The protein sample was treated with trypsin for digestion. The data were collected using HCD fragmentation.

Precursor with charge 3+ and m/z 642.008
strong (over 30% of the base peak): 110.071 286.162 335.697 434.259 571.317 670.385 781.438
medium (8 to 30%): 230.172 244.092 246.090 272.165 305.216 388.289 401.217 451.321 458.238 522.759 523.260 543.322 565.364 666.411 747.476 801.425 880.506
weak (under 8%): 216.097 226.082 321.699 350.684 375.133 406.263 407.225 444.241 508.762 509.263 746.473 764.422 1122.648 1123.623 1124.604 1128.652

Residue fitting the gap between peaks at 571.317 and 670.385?
A gap of 99.068 fits valine (V), residue mass 99.068.

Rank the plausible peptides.
#1 (tmtpro)-EHVMNEVDTNK(tmtpro) [99%]

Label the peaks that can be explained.
451.32 y_1, 565.36 y_2, 666.41 y_3, 781.44 y_4, 880.51 y_5, 434.26 b_1, 571.32 b_2, 286.16 b_2++, 670.39 b_3, 335.70 b_3++, 801.43 b_4, 401.22 b_4++, 458.24 b_5++, 522.76 b_6++, 406.26 a_1, 543.32 a_2, 216.10 internal TN, 226.08 internal NE-H2O, 244.09 internal NE, 246.09 internal MN, 375.13 internal MNE, 110.07 imm(H), 305.22 intact tag

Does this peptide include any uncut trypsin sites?
None present.

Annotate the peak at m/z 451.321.
m/z 451.321, ion y_1, the last residue (K), charge 1+.

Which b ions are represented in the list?
b1, b2, b3, b4, b5 and b6.

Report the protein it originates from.
Nucleobindin-2 (NUCB2, P80303), residues 299 to 309.